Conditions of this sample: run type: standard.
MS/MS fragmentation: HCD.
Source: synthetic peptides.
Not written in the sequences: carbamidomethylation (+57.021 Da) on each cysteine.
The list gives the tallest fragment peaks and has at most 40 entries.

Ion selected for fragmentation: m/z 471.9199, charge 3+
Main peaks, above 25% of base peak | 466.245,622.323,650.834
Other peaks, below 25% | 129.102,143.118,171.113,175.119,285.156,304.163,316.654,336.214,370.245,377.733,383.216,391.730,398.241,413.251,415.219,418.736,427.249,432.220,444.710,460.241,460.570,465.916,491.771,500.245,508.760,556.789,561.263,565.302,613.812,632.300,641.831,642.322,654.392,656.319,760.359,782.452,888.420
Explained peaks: y1+ (175.119), y2+ (304.163), y3+ (432.220), y4+ (561.263), y5+ (632.300), y5++ (316.654), y6+ (760.359), y7+ (888.420), y7++ (444.710), y8++ (508.760), y9++ (565.302), y10++ (622.323), y10+++ (415.219), y11++ (650.834), b2+ (171.113), b3+ (285.156), b4+ (398.241), b6+ (654.392), b7+ (782.452), b7++ (391.730), b8++ (427.249), b9++ (491.771), y8-NH3++ (500.245), y9-NH3++ (556.789), y10-NH3++ (613.812), y11-H2O++ (641.831), y11-NH3++ (642.322), b7-NH3++ (383.216), b8-NH3++ (418.736), a2+ (143.118), a4+ (370.245), prec-H2O+++ (465.916), prec-NH3+++ (466.245), GNLK internal (413.251)
Likeliest peptide: LGNLKQQAEQER
Confidence in the match: 99%
Mods: none | Calculated mass: 1412.7372 Da | Bond coverage: 11 of 11 | Order taken from the database: none